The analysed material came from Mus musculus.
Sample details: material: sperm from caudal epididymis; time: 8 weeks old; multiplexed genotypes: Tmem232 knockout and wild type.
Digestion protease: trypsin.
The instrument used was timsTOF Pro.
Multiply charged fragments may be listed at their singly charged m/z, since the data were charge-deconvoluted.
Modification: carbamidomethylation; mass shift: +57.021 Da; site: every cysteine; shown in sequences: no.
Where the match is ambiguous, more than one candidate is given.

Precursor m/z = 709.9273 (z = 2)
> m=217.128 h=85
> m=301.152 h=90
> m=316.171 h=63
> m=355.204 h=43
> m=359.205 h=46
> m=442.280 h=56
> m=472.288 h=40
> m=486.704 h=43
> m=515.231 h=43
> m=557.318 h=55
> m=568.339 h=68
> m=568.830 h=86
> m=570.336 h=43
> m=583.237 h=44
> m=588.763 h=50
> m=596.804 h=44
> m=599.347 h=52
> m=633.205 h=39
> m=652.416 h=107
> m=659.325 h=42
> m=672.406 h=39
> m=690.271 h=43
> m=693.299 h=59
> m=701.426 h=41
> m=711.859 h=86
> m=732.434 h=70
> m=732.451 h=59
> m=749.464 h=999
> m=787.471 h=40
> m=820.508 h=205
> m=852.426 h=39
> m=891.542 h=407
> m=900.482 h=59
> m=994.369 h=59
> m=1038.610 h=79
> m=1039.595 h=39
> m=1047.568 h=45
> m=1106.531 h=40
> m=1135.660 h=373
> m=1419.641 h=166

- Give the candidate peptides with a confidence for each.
  LGIPFAAPPLGPLR 0.99

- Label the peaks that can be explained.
  442.280 → y4
652.416 → y6
749.464 → y7
820.508 → y8
891.542 → y9
1038.610 → y10
1135.660 → y11
568.339 → y11^2
599.347 → b6
732.434 → y7-NH3
701.426 → parent-NH3^2

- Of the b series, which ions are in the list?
  b6.

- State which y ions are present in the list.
  y4, y6, y7, y8, y9, y10 and y11.